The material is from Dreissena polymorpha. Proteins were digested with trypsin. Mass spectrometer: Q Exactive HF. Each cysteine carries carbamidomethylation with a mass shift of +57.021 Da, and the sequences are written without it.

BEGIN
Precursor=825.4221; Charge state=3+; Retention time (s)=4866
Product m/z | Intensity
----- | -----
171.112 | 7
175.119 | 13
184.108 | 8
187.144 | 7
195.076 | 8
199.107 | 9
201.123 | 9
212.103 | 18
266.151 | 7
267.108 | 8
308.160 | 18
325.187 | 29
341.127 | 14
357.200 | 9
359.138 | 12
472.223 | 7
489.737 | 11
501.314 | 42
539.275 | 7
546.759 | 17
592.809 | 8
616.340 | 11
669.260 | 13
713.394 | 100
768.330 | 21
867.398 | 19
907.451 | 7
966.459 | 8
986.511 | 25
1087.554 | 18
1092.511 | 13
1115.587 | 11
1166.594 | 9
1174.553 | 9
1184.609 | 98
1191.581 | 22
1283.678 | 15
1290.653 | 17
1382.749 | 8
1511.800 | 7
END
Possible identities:
- NPLVDTWHEVVPTCLPDVNLR (prob. 99%)
Mass error: +0.8 ppm; Explained intensity: 83%; Backbone bonds with an ion: 12 of 20; Protein: Reelin (DPMN_131701, A0A9D4FR46); Position in protein: 1977-1997; Taxon: Dreissena polymorpha
Fragment matches: PT-28 internal = 171.112, y1 = 175.119, a2 = 184.108, b2-17 = 195.076, PT internal = 199.107, b2 = 212.103, HE internal = 267.108, b3-17 = 308.160, b3 = 325.187, PTC-18 internal = 341.127, y6^2 = 357.200, PTC internal = 359.138, PTCL internal = 472.223, y4 = 501.314, b9^2 = 546.759, y10^2 = 592.809, y5 = 616.340, y6 = 713.394, y8 = 986.511, y9 = 1087.554, b9 = 1092.511, y10-18 = 1166.594, b10-17 = 1174.553, y10 = 1184.609, b10 = 1191.581, y11 = 1283.678, b11 = 1290.653, y12 = 1382.749, y13 = 1511.800